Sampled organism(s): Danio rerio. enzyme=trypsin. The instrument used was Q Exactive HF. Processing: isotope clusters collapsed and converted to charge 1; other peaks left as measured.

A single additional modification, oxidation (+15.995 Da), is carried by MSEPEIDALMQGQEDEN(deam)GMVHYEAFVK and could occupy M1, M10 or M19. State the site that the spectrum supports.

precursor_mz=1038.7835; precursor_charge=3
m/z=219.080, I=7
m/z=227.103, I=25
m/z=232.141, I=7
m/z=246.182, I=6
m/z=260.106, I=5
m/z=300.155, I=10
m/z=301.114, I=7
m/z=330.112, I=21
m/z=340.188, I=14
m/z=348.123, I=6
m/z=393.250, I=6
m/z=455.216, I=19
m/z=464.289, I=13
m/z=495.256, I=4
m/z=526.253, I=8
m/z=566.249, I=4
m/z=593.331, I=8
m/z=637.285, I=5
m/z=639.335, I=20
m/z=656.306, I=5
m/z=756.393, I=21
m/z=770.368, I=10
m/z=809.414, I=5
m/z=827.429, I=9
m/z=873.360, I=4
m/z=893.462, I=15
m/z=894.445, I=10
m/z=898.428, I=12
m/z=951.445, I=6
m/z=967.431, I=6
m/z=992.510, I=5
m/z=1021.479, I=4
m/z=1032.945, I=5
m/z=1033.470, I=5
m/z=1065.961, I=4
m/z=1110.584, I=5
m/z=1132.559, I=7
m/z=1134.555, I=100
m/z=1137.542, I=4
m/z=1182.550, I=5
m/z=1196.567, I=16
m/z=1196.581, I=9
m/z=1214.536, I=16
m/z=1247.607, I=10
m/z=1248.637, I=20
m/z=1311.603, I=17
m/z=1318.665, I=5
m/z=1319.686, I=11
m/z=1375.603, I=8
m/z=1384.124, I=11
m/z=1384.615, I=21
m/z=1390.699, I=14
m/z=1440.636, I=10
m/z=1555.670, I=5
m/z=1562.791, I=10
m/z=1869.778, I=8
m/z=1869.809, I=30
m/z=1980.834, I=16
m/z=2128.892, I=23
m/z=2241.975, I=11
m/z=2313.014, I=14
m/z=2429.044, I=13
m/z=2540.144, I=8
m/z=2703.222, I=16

Take y11+ at 1311.603, y12+ at 1440.636 and y16+ at 1869.809: this evidence fits M19 and not M10. A fit to y11+ at 1311.603, y16+ at 1869.809 and y18+ at 2128.892 is obtained with M19 and not with M1. The answer is M19, corresponding to MSEPEIDALMQGQEDEN(deam)GM(ox)VHYEAFVK.

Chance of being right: 99%
Peak identities: 219.080 -> b2+, 246.182 -> y2+, 300.155 -> int IDA, 330.112 -> b3-H2O+, 340.188 -> int PEI, 348.123 -> b3+, 393.250 -> y3+, 455.216 -> int PEID, 464.289 -> y4+, 526.253 -> int PEIDA, 593.331 -> y5+, 639.335 -> int PEIDAL, 656.306 -> y11++, 756.393 -> y6+, 873.360 -> b8+, 893.462 -> y7+, 992.510 -> y8+, 1196.581 -> y10+, 1214.536 -> y21++, 1247.607 -> y11-CH4SO+, 1311.603 -> y11+, 1375.603 -> y24-NH3++, 1384.124 -> y24++, 1384.615 -> y24++ isotope, 1440.636 -> y12+, 1555.670 -> y13+, 1869.809 -> y16+, 1980.834 -> y17-NH3+, 2128.892 -> y18+, 2241.975 -> y19+, 2313.014 -> y20+, 2703.222 -> y24-CH4SO+